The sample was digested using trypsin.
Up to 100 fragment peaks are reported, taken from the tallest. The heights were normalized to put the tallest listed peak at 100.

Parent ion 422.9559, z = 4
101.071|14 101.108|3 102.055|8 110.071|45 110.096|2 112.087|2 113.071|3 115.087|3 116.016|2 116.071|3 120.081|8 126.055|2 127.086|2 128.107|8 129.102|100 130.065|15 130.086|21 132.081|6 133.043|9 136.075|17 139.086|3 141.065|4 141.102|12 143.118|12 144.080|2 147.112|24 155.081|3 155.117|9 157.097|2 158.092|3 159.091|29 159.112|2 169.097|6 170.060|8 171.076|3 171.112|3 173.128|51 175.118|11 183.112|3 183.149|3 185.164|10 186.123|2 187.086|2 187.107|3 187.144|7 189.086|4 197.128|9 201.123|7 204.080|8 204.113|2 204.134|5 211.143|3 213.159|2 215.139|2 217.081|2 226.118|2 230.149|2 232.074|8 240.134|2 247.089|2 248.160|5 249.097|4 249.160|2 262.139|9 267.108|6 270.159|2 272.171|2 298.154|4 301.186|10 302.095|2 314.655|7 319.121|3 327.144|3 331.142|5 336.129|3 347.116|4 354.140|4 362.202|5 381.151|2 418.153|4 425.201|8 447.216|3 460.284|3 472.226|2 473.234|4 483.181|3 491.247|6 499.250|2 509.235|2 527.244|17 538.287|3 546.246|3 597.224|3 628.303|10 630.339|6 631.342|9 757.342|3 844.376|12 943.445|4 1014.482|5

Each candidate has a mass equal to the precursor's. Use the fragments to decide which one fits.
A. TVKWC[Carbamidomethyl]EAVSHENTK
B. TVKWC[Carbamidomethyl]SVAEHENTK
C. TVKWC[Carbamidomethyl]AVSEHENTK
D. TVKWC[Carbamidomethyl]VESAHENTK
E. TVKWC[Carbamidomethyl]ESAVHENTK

Choice C, TVKWC[Carbamidomethyl]AVSEHENTK.

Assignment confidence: near certain
What each peak is: 101.108 -> immonium K, 102.055 -> immonium E, 110.071 -> immonium H, 116.071 -> y2-NH3++, 129.102 -> y1-H2O, 130.086 -> y1-NH3, 133.043 -> immonium C(cam), 147.112 -> y1, 159.091 -> immonium W, 173.128 -> a2, 183.112 -> b2-H2O, 201.123 -> b2, 230.149 -> y2-H2O, 248.160 -> y2, 314.655 -> y5++, 331.142 -> internal C[Carbamidomethyl]AV, 336.129 -> internal SEH-H2O, 354.140 -> internal SEH, 362.202 -> y3, 381.151 -> internal HEN, 418.153 -> internal WC[Carbamidomethyl]A, 472.226 -> y8++, 473.234 -> y4-H2O, 483.181 -> internal SEHE, 491.247 -> y4, 546.246 -> internal KWC[Carbamidomethyl]A, 628.303 -> y5, 757.342 -> y6, 844.376 -> y7, 943.445 -> y8, 1014.482 -> y9